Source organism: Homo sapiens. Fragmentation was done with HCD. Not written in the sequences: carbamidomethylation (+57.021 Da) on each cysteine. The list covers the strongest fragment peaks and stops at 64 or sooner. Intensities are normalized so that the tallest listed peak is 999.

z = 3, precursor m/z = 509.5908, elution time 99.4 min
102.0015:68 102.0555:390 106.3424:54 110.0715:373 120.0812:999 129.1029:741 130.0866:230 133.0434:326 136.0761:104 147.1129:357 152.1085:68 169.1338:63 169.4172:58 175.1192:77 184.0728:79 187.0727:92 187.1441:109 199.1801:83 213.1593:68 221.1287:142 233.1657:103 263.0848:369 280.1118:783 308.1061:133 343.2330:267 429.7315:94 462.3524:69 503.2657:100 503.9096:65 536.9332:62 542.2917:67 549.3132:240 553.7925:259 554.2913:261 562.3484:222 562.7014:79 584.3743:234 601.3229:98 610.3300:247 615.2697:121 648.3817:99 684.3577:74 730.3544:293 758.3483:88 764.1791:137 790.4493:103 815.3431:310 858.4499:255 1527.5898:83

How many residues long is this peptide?
Residue count: 12.

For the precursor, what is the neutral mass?
1525.751 Da, from (m/z − 1.00728) × 3.

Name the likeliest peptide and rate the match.
CFITFKEEEPVK
Match confidence: secure, 99%
Other candidates: nothing close

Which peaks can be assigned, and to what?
[(102.06, "E immonium"), (120.08, "F immonium"), (129.10, "y1-18"), (130.09, "y1-17"), (133.04, "a1"), (147.11, "y1"), (280.11, "a2"), (308.11, "b2"), (343.23, "y3"), (429.73, "y7^2"), (503.27, "y8^2"), (503.91, "precursor-17^3"), (553.79, "y9^2"), (554.29, "y9^2 isotope"), (601.32, "y5"), (610.33, "y10^2"), (730.35, "y6"), (858.45, "y7")]

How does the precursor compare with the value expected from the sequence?
Error +1.2 ppm vs. calculated m/z 509.5902.

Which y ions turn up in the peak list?
y1, y3, y5, y6, y7, y8, y9 and y10.

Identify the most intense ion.
The peak at m/z 120.0812 is the ion F immonium, which here means the immonium ion of phenylalanine.